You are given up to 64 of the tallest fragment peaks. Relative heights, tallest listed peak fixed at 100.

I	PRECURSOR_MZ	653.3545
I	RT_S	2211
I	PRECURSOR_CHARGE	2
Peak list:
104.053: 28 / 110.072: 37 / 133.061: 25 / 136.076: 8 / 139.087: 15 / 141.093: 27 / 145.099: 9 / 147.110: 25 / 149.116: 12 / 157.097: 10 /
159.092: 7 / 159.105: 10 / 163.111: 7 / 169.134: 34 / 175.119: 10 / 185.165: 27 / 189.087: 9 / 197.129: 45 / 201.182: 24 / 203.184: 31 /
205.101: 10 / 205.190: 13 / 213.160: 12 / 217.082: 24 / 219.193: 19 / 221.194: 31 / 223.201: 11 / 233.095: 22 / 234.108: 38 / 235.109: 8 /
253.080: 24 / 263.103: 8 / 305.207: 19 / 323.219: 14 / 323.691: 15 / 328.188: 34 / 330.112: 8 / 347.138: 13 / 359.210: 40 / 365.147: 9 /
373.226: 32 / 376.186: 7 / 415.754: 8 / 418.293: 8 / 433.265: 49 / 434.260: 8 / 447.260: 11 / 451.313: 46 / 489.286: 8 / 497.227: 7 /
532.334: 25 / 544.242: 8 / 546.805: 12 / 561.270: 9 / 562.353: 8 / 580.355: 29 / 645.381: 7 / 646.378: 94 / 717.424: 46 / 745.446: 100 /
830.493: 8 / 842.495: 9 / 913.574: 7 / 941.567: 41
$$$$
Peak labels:
ion	m/z
y1	133.061
y2	234.108
y3	365.147
y5	561.270
b1	433.265
b2	532.334
b3	646.378
b4	745.446
b5	842.495
b6	941.567
y2-NH3	217.082
y3-H2O	347.138
y5-NH3	544.242
a6	913.574
immonium M	104.053
y2 iso1	235.109
Putative peptide: (itraq8)-QVNVPVMTN (99%)
Monoisotopic mass: 1304.7065 Da; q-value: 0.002; Neutral mass: 1304.694 Da; Termini: one end was not made by the enzyme; Stretches of unproven order: none

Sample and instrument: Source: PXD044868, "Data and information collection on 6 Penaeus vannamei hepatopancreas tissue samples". Biological source: Penaeus vannamei. Experimental condition: material: hepatopancreas; treatment: white spot syndrome virus infection; time: 12 h post infection. Proteolytic enzyme: trypsin. Mass spectrometer: Q Exactive HF.